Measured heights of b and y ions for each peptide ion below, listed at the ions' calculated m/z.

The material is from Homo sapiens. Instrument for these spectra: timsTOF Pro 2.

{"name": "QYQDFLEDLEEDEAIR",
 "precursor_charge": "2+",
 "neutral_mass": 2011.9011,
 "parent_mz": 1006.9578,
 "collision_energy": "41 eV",
 "mz_array": [488.283, 535.215, 732.352, 1089.506, 1218.548],
 "intensity_array": [48, 100, 16, 94, 38],
 "annotation": ["y(4)", "b(4)", "y(6)", "y(9)", "y(10)"]}

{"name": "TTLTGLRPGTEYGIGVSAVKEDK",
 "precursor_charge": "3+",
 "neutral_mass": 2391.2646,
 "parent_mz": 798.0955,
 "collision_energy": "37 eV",
 "mz_array": [262.140, 388.711, 391.182, 417.234, 438.245, 466.756, 519.277, 551.809, 564.306, 587.340, 618.346, 633.340, 674.349, 689.383, 697.862, 743.441, 748.386, 759.402, 776.415, 825.423, 852.452, 875.483, 887.970, 897.515, 903.473, 932.505, 960.015, 988.526, 1039.050, 1066.073, 1095.592, 1102.610, 1123.587, 1127.605, 1146.116, 1265.674, 1290.669, 1347.690],
 "intensity_array": [19, 54, 6, 53, 25, 38, 39, 56, 44, 6, 6, 45, 26, 35, 32, 29, 42, 46, 51, 31, 25, 66, 6, 25, 36, 54, 60, 63, 100, 18, 65, 27, 29, 32, 26, 25, 15, 36],
 "annotation": ["y(2)", "y(7)++", "y(3)", "b(4)", "y(8)++", "y(9)++", "y(4)", "y(11)++", "b(11)++", "b(6)", "y(5)", "y(12)++", "b(13)++", "y(6)", "y(13)++", "b(7)", "y(14)++", "b(15)++", "y(7)", "y(16)++", "b(17)++", "y(8)", "b(18)++", "b(9)", "y(17)++", "y(9)", "y(18)++", "y(19)++", "y(20)++", "b(21)++", "y(21)++", "y(11)", "b(22)++", "b(11)", "y(22)++", "y(12)", "b(12)", "b(13)"]}

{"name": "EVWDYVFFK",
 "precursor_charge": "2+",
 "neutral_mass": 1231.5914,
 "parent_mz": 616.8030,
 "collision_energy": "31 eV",
 "mz_array": [229.118, 294.181, 441.250, 530.225, 540.318, 693.288, 703.381, 792.356, 818.408, 1004.488, 1103.556],
 "intensity_array": [32, 56, 82, 18, 78, 28, 60, 20, 85, 100, 33],
 "annotation": ["b(2)", "y(2)", "y(3)", "b(4)", "y(4)", "b(5)", "y(5)", "b(6)", "y(6)", "y(7)", "y(8)"]}

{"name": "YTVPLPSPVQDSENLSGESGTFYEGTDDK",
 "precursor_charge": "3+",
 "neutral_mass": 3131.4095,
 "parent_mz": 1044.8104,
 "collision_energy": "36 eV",
 "mz_array": [262.140, 364.187, 377.167, 461.239, 478.214, 535.236, 538.233, 574.324, 610.259, 664.278, 671.376, 746.807, 758.408, 803.349, 827.342, 860.371, 954.529, 968.408, 974.410, 1025.922, 1075.458, 1082.588, 1089.951, 1132.479, 1188.011, 1197.615, 1219.511, 1280.054, 1284.647, 1348.554, 1385.122, 1405.575, 1492.607, 1527.733],
 "intensity_array": [48, 56, 62, 43, 61, 29, 15, 100, 21, 43, 42, 43, 52, 55, 54, 83, 7, 48, 39, 57, 35, 11, 47, 37, 44, 23, 48, 37, 65, 22, 55, 30, 27, 20],
 "annotation": ["y(2)", "b(3)", "y(3)", "b(4)", "y(4)", "y(5)", "y(9)++", "b(5)", "y(11)++", "y(6)", "b(6)", "y(14)++", "b(7)", "y(15)++", "y(7)", "y(16)++", "b(9)", "y(18)++", "y(8)", "y(19)++", "y(9)", "b(10)", "y(20)++", "y(10)", "y(22)++", "b(11)", "y(11)", "y(24)++", "b(12)", "y(12)", "y(26)++", "y(13)", "y(14)", "b(14)"]}

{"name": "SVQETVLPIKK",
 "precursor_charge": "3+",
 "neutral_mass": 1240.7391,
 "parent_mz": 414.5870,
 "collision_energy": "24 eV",
 "mz_array": [243.176, 275.208, 299.718, 315.166, 388.292, 399.776, 464.297, 485.345, 528.327, 545.257, 577.861, 598.429, 644.325, 697.497, 798.545, 927.587],
 "intensity_array": [44, 65, 40, 36, 34, 29, 23, 100, 28, 23, 46, 9, 18, 24, 32, 20],
 "annotation": ["y(4)++", "y(2)", "y(5)++", "b(3)", "y(3)", "y(7)++", "y(8)++", "y(4)", "y(9)++", "b(5)", "y(10)++", "y(5)", "b(6)", "y(6)", "y(7)", "y(8)"]}